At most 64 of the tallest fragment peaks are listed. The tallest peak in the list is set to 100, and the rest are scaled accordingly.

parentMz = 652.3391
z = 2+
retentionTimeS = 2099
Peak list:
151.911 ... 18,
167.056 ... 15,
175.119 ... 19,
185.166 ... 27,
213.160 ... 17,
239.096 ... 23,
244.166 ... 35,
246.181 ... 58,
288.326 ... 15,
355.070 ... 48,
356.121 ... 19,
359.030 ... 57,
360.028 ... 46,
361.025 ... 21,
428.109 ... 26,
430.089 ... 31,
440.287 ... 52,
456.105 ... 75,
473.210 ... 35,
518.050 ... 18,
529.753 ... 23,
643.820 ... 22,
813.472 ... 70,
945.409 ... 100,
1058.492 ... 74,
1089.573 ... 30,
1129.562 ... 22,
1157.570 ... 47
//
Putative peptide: IC(+71.04)RNEEELVK
Match probability: 0.25
Competing matches: none close
Measured neutral mass: 1302.664 Da
Peak labels: 246.181 y2+ | 945.409 b7+ | 473.210 b7++ | 1058.492 b8+ | 529.753 b8++ | 1157.570 b9+ | 1129.562 a9+ | 643.820 precursor-NH3++

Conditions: The specimen is from Aquifex aeolicus. Recorded for this sample: strain: VF5; material: cells; medium: SME mineral medium with H2/CO2 and thiosulfate; time: late exponential phase; extract: soluble fraction. Proteolysis: trypsin. Fragmentation by HCD; spectra measured on Q Exactive.